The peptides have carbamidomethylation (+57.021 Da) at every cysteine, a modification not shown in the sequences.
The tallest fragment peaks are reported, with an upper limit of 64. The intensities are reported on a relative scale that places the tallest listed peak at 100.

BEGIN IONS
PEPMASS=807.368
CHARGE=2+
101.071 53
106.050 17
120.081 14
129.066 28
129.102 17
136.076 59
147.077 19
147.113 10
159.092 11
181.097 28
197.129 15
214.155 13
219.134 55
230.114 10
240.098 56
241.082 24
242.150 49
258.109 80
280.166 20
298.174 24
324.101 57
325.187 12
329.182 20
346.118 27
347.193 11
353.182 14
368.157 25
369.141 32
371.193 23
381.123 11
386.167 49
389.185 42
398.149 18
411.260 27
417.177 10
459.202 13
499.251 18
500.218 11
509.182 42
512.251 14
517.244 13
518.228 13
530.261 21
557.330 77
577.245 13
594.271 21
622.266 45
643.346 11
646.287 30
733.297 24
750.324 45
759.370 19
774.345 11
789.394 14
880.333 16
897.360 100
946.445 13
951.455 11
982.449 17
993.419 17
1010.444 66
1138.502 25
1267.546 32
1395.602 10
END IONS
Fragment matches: 106.050 is y1+, 219.134 is y2+, 347.193 is y3+, 324.101 is b2+, 381.123 is b3+, 509.182 is b4+, 622.266 is b5+, 750.324 is b6+, 897.360 is b7+, 1010.444 is b8+, 1138.502 is b9+, 1267.546 is b10+, 1395.602 is b11+, 329.182 is y3-H2O+, 733.297 is b6-NH3+, 880.333 is b7-NH3+, 946.445 is b8-CH4SO+, 993.419 is b8-NH3+, 594.271 is a5+, 982.449 is a8+, 346.118 is int. CGQ, 353.182 is int. IQE-H2O, 368.157 is int. QEQ-H2O, 371.193 is int. IQE, 386.167 is int. QEQ, 389.185 is int. LQM(+15.99), 459.202 is int. CGQL, 499.251 is int. IQEQ, 517.244 is int. QLQM(+15.99), 518.228 is int. M(+15.99)IQE, 101.071 is Q immonium, 136.076 is Y immonium
Matches:
- YCGQLQM(+15.99)IQEQIS (prob. 0.99)
Cleavages seen: 11 of 12; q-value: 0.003; Precursor neutral mass: 1612.721 Da; Specificity: one end was not made by the enzyme; Stretches of unproven order: Y1-C2

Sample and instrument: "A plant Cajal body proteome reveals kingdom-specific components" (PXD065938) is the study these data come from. The origin of the sample is Nicotiana benthamiana. Conditions of this sample: material: leaf; extract: streptavidin-enriched biotinylated proteins; treatment: biotin labelling; method: Q Exactive HF, top7; pooled peak list. Enzyme: trypsin. These are deconvoluted peaks, so an ion of higher charge, the precursor included, can appear at its 1+ m/z.